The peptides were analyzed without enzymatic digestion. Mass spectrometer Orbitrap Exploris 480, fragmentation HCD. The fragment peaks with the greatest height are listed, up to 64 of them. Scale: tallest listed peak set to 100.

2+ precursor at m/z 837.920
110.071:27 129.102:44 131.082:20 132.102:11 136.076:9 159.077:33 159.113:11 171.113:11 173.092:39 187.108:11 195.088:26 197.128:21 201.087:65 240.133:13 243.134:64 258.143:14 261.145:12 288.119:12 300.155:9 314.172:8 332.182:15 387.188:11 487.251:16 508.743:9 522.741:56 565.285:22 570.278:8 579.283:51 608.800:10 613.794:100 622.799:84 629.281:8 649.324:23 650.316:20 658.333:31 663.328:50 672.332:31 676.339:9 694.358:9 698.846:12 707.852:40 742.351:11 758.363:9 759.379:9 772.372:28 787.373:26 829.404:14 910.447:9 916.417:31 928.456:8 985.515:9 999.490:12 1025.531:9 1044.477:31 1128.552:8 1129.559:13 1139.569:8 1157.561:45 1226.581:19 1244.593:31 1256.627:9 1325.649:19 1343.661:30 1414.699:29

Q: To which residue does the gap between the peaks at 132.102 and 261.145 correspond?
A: They sit 129.043 apart, and that matches glutamate (E) (residue mass 129.043).

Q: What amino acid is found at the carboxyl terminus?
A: L/I, that is, leucine or isoleucine.

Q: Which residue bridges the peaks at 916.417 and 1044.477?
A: Measured gap 128.060 versus residue mass 128.059: a match to glutamine (Q).

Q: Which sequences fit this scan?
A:
1. SAEKAYHEQLSVAEI, probability 99%

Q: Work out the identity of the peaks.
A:
* 613.79 = b11-H2O 2+
* 622.80 = b11 2+
* 201.09 = int. AE
* 243.13 = y2-H2O
* 522.74 = b9 2+
* 579.28 = b10 2+
* 663.33 = b12-H2O 2+
* 1157.56 = b10
* 707.85 = b13 2+
* 173.09 = int. AE-CO
* 159.08 = b2
* 1244.59 = b11
* 672.33 = b12 2+
* 1044.48 = b9
* 916.42 = b8
* 1343.66 = b12
* 1414.70 = b13
* 772.37 = b14 2+
* 110.07 = Imm-H
* 787.37 = b7
* 131.08 = a2
* 650.32 = b6
* 1226.58 = b11-H2O
* 1325.65 = b12-H2O
* 487.25 = b5
* 332.18 = y3
* 258.14 = int. EK
* 829.40 = parent-NH3 2+
* 240.13 = int. EK-H2O
* 1129.56 = a10
* 698.85 = b13-H2O 2+
* 288.12 = b3
* 261.15 = y2
* 187.11 = int. SV
* 171.11 = int. VA
* 132.10 = y1
* 159.11 = int. SV-CO
* 387.19 = int. SVAE
* 759.38 = a7
* 300.16 = int. VAE
* 1025.53 = y9
* 136.08 = Imm-Y
* 570.28 = b10-H2O 2+
* 314.17 = y3-H2O

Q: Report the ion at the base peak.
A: That's b11-H2O 2+ at m/z 613.794, in other words the first 11 residues (SAEKAYHEQLS), charge 2+ after loss of water.

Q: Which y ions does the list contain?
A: y1, y2, y3 and y9.

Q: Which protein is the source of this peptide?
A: Tubulin alpha-1A chain (TUBA1A, Q71U36, Homo sapiens), residues 277 to 291; the same sequence is also encoded elsewhere (other genes: 5).